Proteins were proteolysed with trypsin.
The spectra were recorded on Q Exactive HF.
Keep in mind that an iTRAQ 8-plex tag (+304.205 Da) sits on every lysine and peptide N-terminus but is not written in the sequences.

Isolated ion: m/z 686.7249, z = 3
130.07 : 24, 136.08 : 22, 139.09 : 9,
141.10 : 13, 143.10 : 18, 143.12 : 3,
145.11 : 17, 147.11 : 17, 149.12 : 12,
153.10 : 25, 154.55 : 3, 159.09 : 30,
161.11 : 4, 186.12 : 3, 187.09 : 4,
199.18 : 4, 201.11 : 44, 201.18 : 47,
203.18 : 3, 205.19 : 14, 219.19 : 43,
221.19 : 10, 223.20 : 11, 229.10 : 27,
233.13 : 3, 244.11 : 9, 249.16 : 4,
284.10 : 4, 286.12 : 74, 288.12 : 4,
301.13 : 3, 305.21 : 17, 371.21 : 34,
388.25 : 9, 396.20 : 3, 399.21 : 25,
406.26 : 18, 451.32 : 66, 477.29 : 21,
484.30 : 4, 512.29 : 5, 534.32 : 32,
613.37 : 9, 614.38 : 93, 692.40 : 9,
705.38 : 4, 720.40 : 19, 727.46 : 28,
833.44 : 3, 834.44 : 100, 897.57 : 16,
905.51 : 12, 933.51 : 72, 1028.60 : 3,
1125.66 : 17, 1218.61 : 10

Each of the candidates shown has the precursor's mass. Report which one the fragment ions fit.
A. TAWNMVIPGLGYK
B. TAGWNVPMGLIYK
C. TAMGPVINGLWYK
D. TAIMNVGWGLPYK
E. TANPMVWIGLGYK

TAGWNVPMGLIYK, listed as B.

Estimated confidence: 99%
What each peak is: 136.08 (immonium Y) | 159.09 (immonium W) | 201.11 (int(PM-CO)) | 229.10 (int(PM)) | 244.11 (int(GW)) | 286.12 (int(PMG)) | 301.13 (int(WN)) | 305.21 (intact tag) | 399.21 (int(PMGL)) | 406.26 (b1+) | 451.32 (y1+) | 477.29 (b2+) | 534.32 (b3+) | 614.38 (y2+) | 692.40 (a4+) | 720.40 (b4+) | 727.46 (y3+) | 834.44 (b5+) | 897.57 (y5+) | 905.51 (a6+) | 933.51 (b6+) | 1028.60 (y6+) | 1125.66 (y7+) | 1218.61 (b9+)